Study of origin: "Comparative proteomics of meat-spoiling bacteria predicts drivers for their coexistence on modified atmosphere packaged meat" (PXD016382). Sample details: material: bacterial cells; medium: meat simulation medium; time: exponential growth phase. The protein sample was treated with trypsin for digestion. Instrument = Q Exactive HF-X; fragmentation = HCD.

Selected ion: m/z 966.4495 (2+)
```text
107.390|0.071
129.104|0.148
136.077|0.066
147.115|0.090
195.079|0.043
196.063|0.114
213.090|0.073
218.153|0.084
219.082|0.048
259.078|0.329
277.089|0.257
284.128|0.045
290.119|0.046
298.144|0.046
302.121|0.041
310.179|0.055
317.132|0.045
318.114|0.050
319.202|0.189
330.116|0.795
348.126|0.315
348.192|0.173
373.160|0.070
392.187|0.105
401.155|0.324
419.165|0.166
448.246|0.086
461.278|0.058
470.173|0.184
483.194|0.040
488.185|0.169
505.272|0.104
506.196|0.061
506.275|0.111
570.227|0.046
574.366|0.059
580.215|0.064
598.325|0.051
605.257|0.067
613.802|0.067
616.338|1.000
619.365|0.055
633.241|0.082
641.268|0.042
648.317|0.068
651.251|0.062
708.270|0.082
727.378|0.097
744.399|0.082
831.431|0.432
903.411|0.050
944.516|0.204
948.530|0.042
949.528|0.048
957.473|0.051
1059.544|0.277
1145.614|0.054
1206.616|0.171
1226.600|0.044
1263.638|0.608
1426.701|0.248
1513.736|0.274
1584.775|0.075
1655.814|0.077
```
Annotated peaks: 129.10 = y1-18 | 136.08 = immonium Y | 147.12 = y1 | 213.09 = b2-64 | 218.15 = y2 | 219.08 = internal M(+15.99)A | 259.08 = b2-18 | 277.09 = b2 | 284.13 = b3-64 | 290.12 = internal M(+15.99)AA | 298.14 = internal PAE | 319.20 = y3 | 330.12 = b3-18 | 348.13 = b3 | 401.16 = b4-18 | 419.17 = b4 | 448.25 = y4 | 483.19 = internal YGFD | 488.19 = b5-18 | 506.20 = b5 | 598.33 = y6-18 | 616.34 = y6 | 651.25 = b6-18 | 708.27 = b7-18 | 727.38 = y7-17 | 744.40 = y7 | 831.43 = y8 | 944.52 = y9 | 1059.54 = y10 | 1206.62 = y11 | 1263.64 = y12 | 1426.70 = y13 | 1513.74 = y14 | 1584.78 = y15 | 1655.81 = y16
Sequences that fit:
  EM(+15.99)AASYGFDISQPAETAK (0.99)
Molecular formula: C83H126N20O31S
Theoretical neutral mass: 1930.8619 Da
Precursor mass error: +11.7 ppm
Intensity explained: 78%
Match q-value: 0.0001
Protein match: Formate acetyltransferase (pflB, A0AAW9KBM5)
Location: 224-241
Measured neutral mass: 1930.884 Da
Stretches of unproven order: E1-M2, P13-A14